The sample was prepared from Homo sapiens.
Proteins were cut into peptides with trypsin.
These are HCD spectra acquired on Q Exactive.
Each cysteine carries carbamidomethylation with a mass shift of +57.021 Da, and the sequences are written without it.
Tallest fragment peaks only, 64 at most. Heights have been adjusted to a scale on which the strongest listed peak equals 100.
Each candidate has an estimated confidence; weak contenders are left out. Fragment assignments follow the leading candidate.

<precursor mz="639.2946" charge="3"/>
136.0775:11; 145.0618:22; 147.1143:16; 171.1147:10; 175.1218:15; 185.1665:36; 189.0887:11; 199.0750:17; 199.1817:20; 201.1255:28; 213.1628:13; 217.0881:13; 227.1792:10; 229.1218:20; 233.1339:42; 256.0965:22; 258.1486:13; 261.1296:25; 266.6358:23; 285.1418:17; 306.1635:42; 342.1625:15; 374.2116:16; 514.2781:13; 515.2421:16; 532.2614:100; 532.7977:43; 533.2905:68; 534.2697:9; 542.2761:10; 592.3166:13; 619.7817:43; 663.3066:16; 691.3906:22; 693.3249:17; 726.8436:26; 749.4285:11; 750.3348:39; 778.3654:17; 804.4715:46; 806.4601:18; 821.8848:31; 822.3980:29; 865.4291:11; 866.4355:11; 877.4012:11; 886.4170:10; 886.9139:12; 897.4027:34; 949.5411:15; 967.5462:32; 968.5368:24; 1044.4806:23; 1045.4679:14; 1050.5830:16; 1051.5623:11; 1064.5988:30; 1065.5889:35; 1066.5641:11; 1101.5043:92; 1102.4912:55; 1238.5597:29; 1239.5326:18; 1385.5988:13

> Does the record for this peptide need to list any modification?
Modifications to report: none.

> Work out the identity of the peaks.
175.1218 (y1 +R); 306.1635 (y2 +M); 532.2614 (y4 +PE); 266.6358 (y4^2+); 663.3066 (y5 +M); 750.3348 (y6 +S); 897.4027 (y7 +F); 1044.4806 (y8 +F); 1101.5043 (y9 +G); 1238.5597 (y10 +H); 619.7817 (y10^2+); 1385.5988 (y11 +F); 693.3249 (y11^2+); 778.3654 (y13^2+ +AV); 821.8848 (y14^2+ +S); 886.4170 (y15^2+ +E); 145.0618 (b2 +GS); 515.2421 (y4-NH3); 877.4012 (y15-H2O^2+); 256.0965 (b3-H2O); 258.1486 (internal SAV); 342.1625 (internal FHG); 886.9139 (y15^2+ isotope)

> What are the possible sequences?
GSESAVFHGFFSMPEMR
Probability correct: 0.99

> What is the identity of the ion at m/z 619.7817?
The ion at m/z 619.7817 is y10^2+, corresponding to the last 10 residues (HGFFSMPEMR), charge 2+.

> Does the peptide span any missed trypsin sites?
No, none.

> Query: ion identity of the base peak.
Peak m/z 532.2614 -> y4: the last 4 residues (PEMR), charge 1+.

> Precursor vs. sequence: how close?
Against the calculated m/z of 639.2870, the error is +11.8 ppm.